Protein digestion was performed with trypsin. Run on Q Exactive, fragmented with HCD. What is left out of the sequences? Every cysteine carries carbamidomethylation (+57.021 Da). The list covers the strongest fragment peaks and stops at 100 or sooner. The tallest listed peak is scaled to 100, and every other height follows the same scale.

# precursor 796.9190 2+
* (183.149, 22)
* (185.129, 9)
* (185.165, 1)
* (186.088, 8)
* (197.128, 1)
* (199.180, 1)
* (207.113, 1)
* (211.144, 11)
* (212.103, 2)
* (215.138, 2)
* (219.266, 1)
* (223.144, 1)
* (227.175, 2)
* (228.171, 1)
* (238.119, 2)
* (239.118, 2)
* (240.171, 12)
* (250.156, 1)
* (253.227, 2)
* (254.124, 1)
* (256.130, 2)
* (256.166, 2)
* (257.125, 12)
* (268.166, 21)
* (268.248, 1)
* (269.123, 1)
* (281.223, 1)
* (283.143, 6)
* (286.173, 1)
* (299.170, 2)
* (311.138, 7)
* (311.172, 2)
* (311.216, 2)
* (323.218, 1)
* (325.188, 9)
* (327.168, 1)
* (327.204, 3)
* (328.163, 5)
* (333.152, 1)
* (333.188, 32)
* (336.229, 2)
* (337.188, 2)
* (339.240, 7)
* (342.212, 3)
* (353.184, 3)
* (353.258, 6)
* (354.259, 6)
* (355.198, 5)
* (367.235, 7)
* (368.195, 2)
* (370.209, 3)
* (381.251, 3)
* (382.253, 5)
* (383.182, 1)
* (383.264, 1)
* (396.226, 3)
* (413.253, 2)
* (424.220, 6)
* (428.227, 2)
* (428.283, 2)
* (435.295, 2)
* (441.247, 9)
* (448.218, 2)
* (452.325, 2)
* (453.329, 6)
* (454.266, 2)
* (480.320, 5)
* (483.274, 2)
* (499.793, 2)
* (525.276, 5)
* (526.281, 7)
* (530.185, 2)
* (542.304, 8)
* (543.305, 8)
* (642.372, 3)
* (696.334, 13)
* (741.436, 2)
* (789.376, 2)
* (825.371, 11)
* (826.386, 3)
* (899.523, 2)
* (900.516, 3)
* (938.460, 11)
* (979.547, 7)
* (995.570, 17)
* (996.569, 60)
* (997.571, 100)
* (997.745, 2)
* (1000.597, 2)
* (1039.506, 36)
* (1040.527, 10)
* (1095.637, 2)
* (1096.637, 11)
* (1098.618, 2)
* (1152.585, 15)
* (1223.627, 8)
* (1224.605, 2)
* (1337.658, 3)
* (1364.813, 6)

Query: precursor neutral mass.
The m/z less the proton mass (1.00728), all multiplied by 2, is 1591.823 Da.

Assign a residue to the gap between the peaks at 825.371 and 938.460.
Observed 113.089, residue mass 113.084, matched to leucine or isoleucine (L/I).

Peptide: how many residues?
15 residues.

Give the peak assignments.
[(1039.506, "y9"), (333.188, "y3"), (1152.585, "y10"), (696.334, "y6"), (257.125, "internal ANA"), (938.460, "y8"), (825.371, "y7"), (185.129, "b2"), (441.247, "b5"), (1223.627, "y11"), (424.220, "b5-NH3"), (1337.658, "y12"), (353.184, "b4-NH3"), (342.212, "a4"), (370.209, "b4"), (299.170, "internal IAN"), (256.166, "b3"), (448.218, "y4"), (413.253, "a5"), (228.171, "a3")]

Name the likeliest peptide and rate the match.
AIANAITLEFTDGTR, 99%